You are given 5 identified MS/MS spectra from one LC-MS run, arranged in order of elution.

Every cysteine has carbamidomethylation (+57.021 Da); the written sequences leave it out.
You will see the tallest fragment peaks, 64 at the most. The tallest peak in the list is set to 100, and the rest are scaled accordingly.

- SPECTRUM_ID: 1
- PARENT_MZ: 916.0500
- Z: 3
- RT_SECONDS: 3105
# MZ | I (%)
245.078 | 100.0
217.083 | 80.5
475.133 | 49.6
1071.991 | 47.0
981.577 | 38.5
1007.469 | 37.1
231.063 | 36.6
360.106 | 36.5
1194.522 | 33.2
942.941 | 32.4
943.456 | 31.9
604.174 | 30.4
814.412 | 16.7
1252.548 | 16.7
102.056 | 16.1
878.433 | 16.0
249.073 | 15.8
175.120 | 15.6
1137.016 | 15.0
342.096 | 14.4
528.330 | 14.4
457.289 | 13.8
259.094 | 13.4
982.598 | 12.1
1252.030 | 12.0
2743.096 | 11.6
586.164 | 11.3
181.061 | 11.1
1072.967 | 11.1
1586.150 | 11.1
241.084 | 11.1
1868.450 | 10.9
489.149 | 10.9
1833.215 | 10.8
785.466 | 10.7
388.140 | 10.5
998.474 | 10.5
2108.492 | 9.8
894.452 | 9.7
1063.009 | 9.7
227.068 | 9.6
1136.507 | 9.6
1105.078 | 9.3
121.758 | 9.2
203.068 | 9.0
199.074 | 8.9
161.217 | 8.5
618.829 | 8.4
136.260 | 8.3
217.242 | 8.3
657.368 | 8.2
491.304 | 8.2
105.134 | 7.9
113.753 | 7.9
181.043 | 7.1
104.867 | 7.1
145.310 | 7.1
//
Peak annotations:
m/z 175.120: y1
m/z 457.289: y4
m/z 528.330: y5
m/z 657.368: y6
m/z 785.466: y7
m/z 981.577: y9
m/z 491.304: y9^2+
m/z 878.433: y15^2+
m/z 942.941: y16^2+
m/z 1007.469: y17^2+
m/z 1071.991: y18^2+
m/z 1136.507: y19^2+
m/z 245.078: b2
m/z 360.106: b3
m/z 475.133: b4
m/z 604.174: b5
m/z 998.474: y17-H2O^2+
m/z 227.068: b2-H2O
m/z 342.096: b3-H2O
m/z 586.164: b5-H2O
m/z 217.083: a2
m/z 203.068: int DD-CO
m/z 231.063: int DD
m/z 241.084: int EE-H2O
m/z 259.094: int EE
m/z 489.149: int EDDE
m/z 102.056: imm. E
m/z 1137.016: y19^2+ isotope
Best hit: DEDDEEEEEEEEEEPVKEAPGKR
Reliability: fairly confident
Next best: none close
Precursor error: +0.8 ppm
From protein: Nucleolin (NCL, P19338)
Protein's organism: Homo sapiens

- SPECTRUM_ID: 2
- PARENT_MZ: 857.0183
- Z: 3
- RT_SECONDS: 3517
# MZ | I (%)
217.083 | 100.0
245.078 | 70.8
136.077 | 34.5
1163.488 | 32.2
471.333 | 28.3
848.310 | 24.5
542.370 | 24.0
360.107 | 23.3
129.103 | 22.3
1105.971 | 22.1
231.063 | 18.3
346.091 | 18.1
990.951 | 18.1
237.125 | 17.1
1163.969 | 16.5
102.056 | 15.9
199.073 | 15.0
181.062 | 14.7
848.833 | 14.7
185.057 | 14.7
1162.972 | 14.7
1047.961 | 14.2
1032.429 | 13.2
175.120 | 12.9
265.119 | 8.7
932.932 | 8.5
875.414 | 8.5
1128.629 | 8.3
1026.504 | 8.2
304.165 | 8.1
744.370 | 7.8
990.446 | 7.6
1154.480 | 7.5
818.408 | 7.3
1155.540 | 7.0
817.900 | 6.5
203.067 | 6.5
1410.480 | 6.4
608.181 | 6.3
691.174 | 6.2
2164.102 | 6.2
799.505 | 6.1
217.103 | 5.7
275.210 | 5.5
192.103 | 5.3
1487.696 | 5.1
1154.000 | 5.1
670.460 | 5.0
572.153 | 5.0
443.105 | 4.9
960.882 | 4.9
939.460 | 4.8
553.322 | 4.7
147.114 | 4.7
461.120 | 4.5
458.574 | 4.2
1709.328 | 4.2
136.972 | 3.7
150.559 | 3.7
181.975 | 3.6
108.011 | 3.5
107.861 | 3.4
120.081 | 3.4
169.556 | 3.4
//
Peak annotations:
m/z 147.114: y1
m/z 275.210: y2
m/z 471.333: y4
m/z 542.370: y5
m/z 670.460: y6
m/z 799.505: y7
m/z 1128.629: y10
m/z 744.370: y13^2+
m/z 817.900: y14^2+
m/z 875.414: y15^2+
m/z 932.932: y16^2+
m/z 990.446: y17^2+
m/z 1047.961: y18^2+
m/z 1162.972: y20^2+
m/z 245.078: b2
m/z 360.107: b3
m/z 129.103: y1-H2O
m/z 1154.000: y20-H2O^2+
m/z 1154.480: y20-NH3^2+
m/z 572.153: b5-H2O
m/z 217.083: a2
m/z 203.067: int DD-CO
m/z 231.063: int DD
m/z 346.091: int DDD
m/z 461.120: int DDDD
m/z 102.056: imm. E
m/z 120.081: imm. F
m/z 818.408: y14^2+ isotope
Best hit: DEDDDDDDFDDEEAEEKAPVKK
Reliability: confident
Next best: none close
Precursor error: +7.1 ppm
From protein: Nucleophosmin (NPM1, P06748)
Protein's organism: Homo sapiens

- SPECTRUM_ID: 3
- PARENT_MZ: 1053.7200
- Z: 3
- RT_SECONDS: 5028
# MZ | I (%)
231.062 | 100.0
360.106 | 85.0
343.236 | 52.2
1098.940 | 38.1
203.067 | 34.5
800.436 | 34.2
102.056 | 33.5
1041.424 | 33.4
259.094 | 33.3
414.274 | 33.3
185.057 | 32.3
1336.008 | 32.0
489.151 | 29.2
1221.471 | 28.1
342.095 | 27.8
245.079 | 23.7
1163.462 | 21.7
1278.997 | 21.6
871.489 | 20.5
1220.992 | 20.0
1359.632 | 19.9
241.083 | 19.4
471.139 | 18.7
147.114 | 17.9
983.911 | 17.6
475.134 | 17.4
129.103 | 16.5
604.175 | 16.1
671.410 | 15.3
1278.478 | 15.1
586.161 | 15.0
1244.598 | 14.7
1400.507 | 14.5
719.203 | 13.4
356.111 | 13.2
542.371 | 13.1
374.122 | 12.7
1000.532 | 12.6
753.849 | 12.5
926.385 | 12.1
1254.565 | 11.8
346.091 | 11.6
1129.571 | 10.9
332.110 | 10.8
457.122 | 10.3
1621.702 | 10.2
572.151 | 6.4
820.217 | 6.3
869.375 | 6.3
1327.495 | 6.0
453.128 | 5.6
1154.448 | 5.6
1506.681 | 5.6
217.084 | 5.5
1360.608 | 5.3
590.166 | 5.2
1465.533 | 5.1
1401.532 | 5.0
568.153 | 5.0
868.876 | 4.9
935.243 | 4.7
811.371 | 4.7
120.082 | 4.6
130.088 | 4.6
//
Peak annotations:
m/z 147.114: y1
m/z 343.236: y3
m/z 414.274: y4
m/z 542.371: y5
m/z 671.410: y6
m/z 800.436: y7
m/z 871.489: y8
m/z 1000.532: y9
m/z 1129.571: y10
m/z 1244.598: y11
m/z 1359.632: y12
m/z 1506.681: y13
m/z 753.849: y13^2+
m/z 1621.702: y14
m/z 811.371: y14^2+
m/z 868.876: y15^2+
m/z 926.385: y16^2+
m/z 983.911: y17^2+
m/z 1041.424: y18^2+
m/z 1098.940: y19^2+
m/z 1163.462: y20^2+
m/z 1278.478: y22^2+
m/z 1336.008: y23^2+
m/z 1400.507: y24^2+
m/z 231.062: b2
m/z 360.106: b3
m/z 489.151: b4
m/z 604.175: b5
m/z 719.203: b6
m/z 129.103: y1-H2O
m/z 130.088: y1-NH3
m/z 1154.448: y20-H2O^2+
m/z 1327.495: y23-NH3^2+
m/z 342.095: b3-H2O
m/z 471.139: b4-H2O
m/z 586.161: b5-H2O
m/z 203.067: a2
m/z 332.110: a3
m/z 217.084: int DE-CO
m/z 241.083: int EE-H2O
m/z 245.079: int DE
m/z 259.094: int EE
m/z 346.091: int DDD
m/z 356.111: int DEE-H2O
m/z 374.122: int DEE
m/z 475.134: int EDDD
m/z 102.056: imm. E
m/z 120.082: imm. F
m/z 869.375: y15^2+ isotope
Best hit: DDEEDDDEDDDDDDFDDEEAEEKAPVK
Reliability: confident
Next best: none close
Precursor error: +8.1 ppm
From protein: Nucleophosmin (NPM1, P06748)
Protein's organism: Homo sapiens

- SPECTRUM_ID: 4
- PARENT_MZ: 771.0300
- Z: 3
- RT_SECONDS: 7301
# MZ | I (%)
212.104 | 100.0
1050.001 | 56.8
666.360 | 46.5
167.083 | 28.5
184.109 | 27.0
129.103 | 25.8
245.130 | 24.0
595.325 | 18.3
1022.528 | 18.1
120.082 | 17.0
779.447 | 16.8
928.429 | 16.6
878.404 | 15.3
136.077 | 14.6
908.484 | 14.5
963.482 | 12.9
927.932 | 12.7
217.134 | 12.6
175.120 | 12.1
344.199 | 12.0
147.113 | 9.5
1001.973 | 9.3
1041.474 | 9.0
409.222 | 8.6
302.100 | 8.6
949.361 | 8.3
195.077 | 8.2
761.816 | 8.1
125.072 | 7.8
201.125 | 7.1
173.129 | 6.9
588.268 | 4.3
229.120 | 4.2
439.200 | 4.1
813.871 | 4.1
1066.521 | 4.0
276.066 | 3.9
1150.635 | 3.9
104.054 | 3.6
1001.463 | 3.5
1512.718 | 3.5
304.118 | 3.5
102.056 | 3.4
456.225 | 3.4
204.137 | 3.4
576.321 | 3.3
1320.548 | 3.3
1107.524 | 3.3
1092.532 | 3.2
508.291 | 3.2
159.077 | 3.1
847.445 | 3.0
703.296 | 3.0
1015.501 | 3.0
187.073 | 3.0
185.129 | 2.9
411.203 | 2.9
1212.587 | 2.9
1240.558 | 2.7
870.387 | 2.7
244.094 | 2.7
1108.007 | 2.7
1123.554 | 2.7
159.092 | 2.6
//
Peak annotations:
m/z 175.120: y1
m/z 409.222: y3
m/z 508.291: y4
m/z 595.325: y5
m/z 666.360: y6
m/z 779.447: y7
m/z 908.484: y8
m/z 1022.528: y9
m/z 1150.635: y10
m/z 813.871: y14^2+
m/z 878.404: y15^2+
m/z 927.932: y16^2+
m/z 1001.463: y17^2+
m/z 1050.001: y18^2+
m/z 212.104: b2
m/z 456.225: b4
m/z 1041.474: y18-NH3^2+
m/z 195.077: b2-NH3
m/z 439.200: b4-NH3
m/z 184.109: a2
m/z 159.077: int AS
m/z 185.129: int IA
m/z 201.125: int VE-CO
m/z 217.134: int PF-CO
m/z 229.120: int VE
m/z 244.094: int NE
m/z 245.130: int PF
m/z 344.199: int PFV
m/z 588.268: int PFVED
m/z 703.296: int PFVEDD
m/z 102.056: imm. E
m/z 104.054: imm. M
m/z 120.082: imm. F
m/z 136.077: imm. Y
m/z 928.429: y16^2+ isotope
m/z 1001.973: y17^2+ isotope
Best hit: PNPFVEDDMDKNEIASVAYR as its M+1 isotope
Reliability: fairly confident
Next best: none close
From protein: Eukaryotic translation initiation factor 3 subunit D (EIF3D, O15371)
Protein's organism: Homo sapiens

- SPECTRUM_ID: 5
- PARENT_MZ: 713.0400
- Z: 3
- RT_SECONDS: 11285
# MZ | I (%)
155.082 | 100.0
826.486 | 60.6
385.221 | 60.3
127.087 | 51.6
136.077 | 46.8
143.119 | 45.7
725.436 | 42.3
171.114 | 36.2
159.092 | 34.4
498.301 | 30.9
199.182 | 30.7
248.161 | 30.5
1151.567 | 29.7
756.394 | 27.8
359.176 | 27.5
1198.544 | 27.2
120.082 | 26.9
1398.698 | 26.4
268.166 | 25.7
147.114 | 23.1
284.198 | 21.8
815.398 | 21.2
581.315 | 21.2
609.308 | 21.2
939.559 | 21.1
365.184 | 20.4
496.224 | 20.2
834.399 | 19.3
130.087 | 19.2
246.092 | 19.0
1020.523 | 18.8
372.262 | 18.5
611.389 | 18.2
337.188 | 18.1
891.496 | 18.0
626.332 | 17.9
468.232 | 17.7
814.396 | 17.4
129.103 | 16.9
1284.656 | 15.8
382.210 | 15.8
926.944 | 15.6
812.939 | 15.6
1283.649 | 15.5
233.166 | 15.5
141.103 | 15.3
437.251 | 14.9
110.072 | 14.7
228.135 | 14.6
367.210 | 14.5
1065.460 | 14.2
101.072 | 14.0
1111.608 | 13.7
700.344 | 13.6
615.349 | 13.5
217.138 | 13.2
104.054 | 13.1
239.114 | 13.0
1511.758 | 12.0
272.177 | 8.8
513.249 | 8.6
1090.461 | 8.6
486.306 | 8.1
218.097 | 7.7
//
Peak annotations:
m/z 147.114: y1
m/z 248.161: y2
m/z 385.221: y3
m/z 498.301: y4
m/z 611.389: y5
m/z 725.436: y6
m/z 826.486: y7
m/z 939.559: y8
m/z 1111.608: y10
m/z 1283.649: y12
m/z 1398.698: y13
m/z 1511.758: y14
m/z 756.394: y14^2+
m/z 812.939: y15^2+
m/z 155.082: b2
m/z 268.166: b3
m/z 382.210: b4
m/z 513.249: b5
m/z 626.332: b6
m/z 1198.544: b12
m/z 129.103: y1-H2O
m/z 130.087: y1-NH3
m/z 367.210: y3-H2O
m/z 926.944: y17-NH3^2+
m/z 365.184: b4-NH3
m/z 496.224: b5-NH3
m/z 609.308: b6-NH3
m/z 127.087: a2
m/z 218.097: int NM-CO
m/z 228.135: int LN
m/z 239.114: int HT
m/z 246.092: int NM
m/z 359.176: int LNM
m/z 104.054: imm. M
m/z 110.072: imm. H
m/z 1284.656: y12 isotope
Best hit: GPLNMILDDGGDLTNLIHTK
Reliability: confident
Next best: none close
Precursor error: +4.5 ppm
From protein: Adenosylhomocysteinase (AHCY, P23526)
Protein's organism: Homo sapiens

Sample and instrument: Sample origin: Homo sapiens. Sample details: strain: HMEC; material: cell line. Fragmented by HCD.